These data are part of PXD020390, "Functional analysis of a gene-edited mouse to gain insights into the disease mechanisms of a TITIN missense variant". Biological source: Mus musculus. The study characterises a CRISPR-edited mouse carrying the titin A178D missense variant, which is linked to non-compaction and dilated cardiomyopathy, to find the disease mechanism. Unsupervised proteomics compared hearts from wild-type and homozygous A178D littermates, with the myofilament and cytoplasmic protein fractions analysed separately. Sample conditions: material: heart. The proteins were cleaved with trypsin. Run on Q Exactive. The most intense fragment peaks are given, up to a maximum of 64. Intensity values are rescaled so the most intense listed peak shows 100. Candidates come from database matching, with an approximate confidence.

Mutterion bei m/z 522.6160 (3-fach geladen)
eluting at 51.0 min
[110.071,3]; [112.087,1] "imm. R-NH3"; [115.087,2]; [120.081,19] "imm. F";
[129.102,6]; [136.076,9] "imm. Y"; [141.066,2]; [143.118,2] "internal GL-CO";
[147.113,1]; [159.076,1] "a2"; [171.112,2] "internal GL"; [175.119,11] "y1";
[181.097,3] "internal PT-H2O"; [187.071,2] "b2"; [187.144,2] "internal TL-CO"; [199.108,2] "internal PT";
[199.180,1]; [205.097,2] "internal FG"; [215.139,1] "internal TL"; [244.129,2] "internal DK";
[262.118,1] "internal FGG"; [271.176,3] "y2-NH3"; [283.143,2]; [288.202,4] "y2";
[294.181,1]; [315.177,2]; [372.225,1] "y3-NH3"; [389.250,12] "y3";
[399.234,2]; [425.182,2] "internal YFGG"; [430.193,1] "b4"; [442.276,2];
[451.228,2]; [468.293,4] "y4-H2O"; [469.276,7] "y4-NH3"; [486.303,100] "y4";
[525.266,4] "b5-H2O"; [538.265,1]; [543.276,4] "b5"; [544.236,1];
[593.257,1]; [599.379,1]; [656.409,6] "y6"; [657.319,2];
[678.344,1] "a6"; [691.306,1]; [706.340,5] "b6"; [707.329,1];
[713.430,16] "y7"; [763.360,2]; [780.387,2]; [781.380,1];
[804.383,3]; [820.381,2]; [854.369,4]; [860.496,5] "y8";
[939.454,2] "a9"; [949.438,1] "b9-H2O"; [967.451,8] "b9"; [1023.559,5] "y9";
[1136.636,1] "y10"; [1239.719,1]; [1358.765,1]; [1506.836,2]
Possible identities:
1. ADDKIYFGGLPTLR (confidence 99%)
Modified residues: none; Chemical formula: C72H112N18O21; Calculated mass: 1564.8249 Da; Share of listed intensity explained: 83%; Bonds covered: 11 of 13; Protein match: Laminin subunit alpha-2 (Lama2, Q60675); Location: 2460-2473; Species: Mus musculus